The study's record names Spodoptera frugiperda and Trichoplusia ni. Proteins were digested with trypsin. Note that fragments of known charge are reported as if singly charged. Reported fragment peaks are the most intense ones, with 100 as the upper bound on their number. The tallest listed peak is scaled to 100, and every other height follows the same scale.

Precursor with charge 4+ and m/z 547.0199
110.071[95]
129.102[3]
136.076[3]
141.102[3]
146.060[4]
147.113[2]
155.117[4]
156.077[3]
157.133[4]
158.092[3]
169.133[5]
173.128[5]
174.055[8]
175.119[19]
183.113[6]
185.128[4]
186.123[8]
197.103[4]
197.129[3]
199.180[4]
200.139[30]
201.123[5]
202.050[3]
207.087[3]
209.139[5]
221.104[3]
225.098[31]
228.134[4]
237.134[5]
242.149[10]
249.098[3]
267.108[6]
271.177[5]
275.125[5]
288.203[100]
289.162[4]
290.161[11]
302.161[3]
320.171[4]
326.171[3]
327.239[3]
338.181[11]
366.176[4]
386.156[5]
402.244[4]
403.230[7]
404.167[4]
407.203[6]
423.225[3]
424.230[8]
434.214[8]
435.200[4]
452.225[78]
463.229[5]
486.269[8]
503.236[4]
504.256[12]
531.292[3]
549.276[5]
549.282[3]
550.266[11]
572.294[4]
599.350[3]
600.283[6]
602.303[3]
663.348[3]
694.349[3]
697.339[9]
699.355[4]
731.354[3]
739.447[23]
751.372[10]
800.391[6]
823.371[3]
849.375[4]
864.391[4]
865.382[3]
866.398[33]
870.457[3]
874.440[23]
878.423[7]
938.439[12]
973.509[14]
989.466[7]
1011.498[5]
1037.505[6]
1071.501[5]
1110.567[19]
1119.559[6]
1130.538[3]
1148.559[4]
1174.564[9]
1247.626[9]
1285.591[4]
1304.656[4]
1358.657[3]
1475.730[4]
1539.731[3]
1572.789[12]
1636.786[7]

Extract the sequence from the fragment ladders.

At charge 4+, a precursor m/z of 547.0199 gives a neutral mass of 2184.050 Da.

y ions, from the C-terminus, starting at water plus a proton (19.018):
y1 175.119: +156.101 = R
y2 288.203: +113.084 = L/I
y3 403.230: +115.027 = D
y4 550.266: +147.036 = M(+15.99)
y5 663.348: +113.082 = L/I
y7 938.439: +275.091 = a gap, perhaps M(+15.99) + Q
y8 1037.505: +99.066 = V
y9 1174.564: +137.059 = H
y(n) 1539.731: +365.167 = a gap, not read here
y(n) 1636.786: +97.055 = P
The whole peptide (MH+) lies 548.27 above the last y ion, matching a gap, not read here

b ions read from the N-terminal end; the starting point is a proton (1.007):
b2 225.098: +224.091 = a gap, perhaps H + S
b3 338.181: +113.083 = L/I
b4 452.225: +114.044 = N
b5 549.276: +97.051 = P
b(n) 874.440: +325.164 = a gap, not read here
b(n) 1011.498: +137.058 = H
b(n) 1148.559: +137.061 = H
b(n) 1247.626: +99.067 = V
b(n) 1304.656: +57.030 = G

The complement of y 1539.731 lies 228.11 from b 874.440: a gap, perhaps D + L/I, or E + V, or M + P
The complement of y 663.348 lies 218.06 from b 1304.656: a gap, perhaps A + M(+15.99), or M + S

So far the sequence reads (224.091 Da)LNPP(228.11 Da)HHVG(218.06 Da)LM(+15.99)DLR, with masses in place of the unread parts. L stands for leucine or isoleucine, which have the same mass.

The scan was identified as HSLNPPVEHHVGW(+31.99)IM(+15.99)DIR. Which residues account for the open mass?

224.091 = HS (calculated 224.091)
228.11 = VE (calculated 228.111)
218.06 = W(+31.99) (calculated 218.069)
Total: 2184.053 Da calculated, 2184.050 Da from the precursor.

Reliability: 90%
Matched peaks: 110.07 [imm(H)]; 158.09 [y1-NH3]; 169.13 [PV-CO internal]; 173.13 [SL-CO internal]; 175.12 [y1]; 183.11 [SL-H2O internal]; 197.10 [a2]; 197.13 [PV internal]; 200.14 [LN-CO internal]; 201.12 [SL internal]; 207.09 [b2-H2O]; 209.14 [HV-CO internal]; 225.10 [b2]; 228.13 [LN internal]; 237.13 [HV internal]; 249.10 [EH-H2O internal]; 267.11 [EH internal]; 271.18 [y2-NH3]; 275.13 [HH internal]; 288.20 [y2]; 320.17 [b3-H2O]; 326.17 [PVE internal]; 338.18 [b3]; 366.18 [VEH internal]; 386.16 [EHH-H2O internal]; 403.23 [y3]; 404.17 [EHH internal]; 423.23 [PPVE internal]; 424.23 [a4]; 434.21 [b4-H2O]; 435.20 [b4-NH3]; 452.23 [b4]; 463.23 [PVEH internal]; 486.27 [y4-CH4SO]; 503.24 [VEHH internal]; 549.28 [b5]; 550.27 [y4]; 599.35 [y5-CH4SO]; 663.35 [y5]; 697.34 [PPVEHH internal]; 699.36 [PVEHHV internal]; 864.39 [y6-NH3]; 874.44 [b8]; 938.44 [y7]; 973.51 [y8-CH4SO]; 1011.50 [b9]; 1037.51 [y8]; 1110.57 [y9-CH4SO]; 1130.54 [b10-H2O]; 1148.56 [b10]; 1174.56 [y9]; 1247.63 [b11]; 1304.66 [b12]; 1475.73 [y12-CH4SO]; 1539.73 [y12]; 1572.79 [y13-CH4SO]; 1636.79 [y13]